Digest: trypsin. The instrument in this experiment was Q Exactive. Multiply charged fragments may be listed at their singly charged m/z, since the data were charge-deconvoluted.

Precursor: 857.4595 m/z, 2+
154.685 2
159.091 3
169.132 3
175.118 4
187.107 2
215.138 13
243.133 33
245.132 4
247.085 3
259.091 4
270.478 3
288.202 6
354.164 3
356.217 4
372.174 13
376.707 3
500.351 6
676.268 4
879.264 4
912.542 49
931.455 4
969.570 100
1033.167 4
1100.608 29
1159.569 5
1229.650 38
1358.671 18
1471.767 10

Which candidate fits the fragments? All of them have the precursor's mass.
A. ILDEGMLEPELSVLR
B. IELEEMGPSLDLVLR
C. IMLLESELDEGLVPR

IELEEMGPSLDLVLR, labeled B. Number of matched b and y ions: 2 for A, 11 for B and 2 for C.

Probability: 0.99
Ion assignments: 969.570: y9 | 912.542: y8 | 1229.650: y11 | 243.133: b2 | 1100.608: y10 | 1358.671: y12 | 215.138: a2 | 372.174: int ELE | 1471.767: y13 | 500.351: y4 | 288.202: y2 | 259.091: int EE | 175.118: y1 | 356.217: b3 | 354.164: int ELE-H2O